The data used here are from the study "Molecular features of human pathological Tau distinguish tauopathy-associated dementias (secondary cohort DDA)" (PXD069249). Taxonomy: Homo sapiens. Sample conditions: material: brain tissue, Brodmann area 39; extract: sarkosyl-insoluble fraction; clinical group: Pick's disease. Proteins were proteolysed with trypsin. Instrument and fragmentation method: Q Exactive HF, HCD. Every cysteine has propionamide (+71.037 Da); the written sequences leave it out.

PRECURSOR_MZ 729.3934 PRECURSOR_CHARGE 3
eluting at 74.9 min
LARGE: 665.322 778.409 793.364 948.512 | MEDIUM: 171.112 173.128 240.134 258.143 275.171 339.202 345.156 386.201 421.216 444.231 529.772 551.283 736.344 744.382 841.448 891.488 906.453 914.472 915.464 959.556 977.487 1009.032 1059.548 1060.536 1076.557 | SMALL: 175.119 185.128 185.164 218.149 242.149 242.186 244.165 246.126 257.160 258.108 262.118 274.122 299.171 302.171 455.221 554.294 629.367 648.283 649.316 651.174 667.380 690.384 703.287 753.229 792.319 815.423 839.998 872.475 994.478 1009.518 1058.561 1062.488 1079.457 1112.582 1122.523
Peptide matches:
- AVCVLKGDGPVQGIINFEQK | secure
Theoretical neutral mass: 2185.1565 Da
Precursor error: +0.8 ppm
Intensity explained: 49%
Protein: Superoxide dismutase [Cu-Zn] (SOD1, P00441)
Position in protein: 5-24
Stretches of unproven order: A1-V2, K6-G9, P10-V11, F17-E18, Q19-K20
Ions assigned: b2 (171.11); int LK (242.19); int VC-CO (246.13); y2-H2O (257.16); int EQ (258.11); y2-NH3 (258.14); int NF (262.12); int VC (274.12); y2 (275.17); int QGI (299.17); b3 (345.16); y3-H2O (386.20); b4 (444.23); y4 (551.28); y5 (665.32); y6 (778.41); y15++ (815.42); y7 (891.49); b9 (914.47); y8 (948.51); y9-H2O (1058.56); y9-NH3 (1059.55); y9 (1076.56)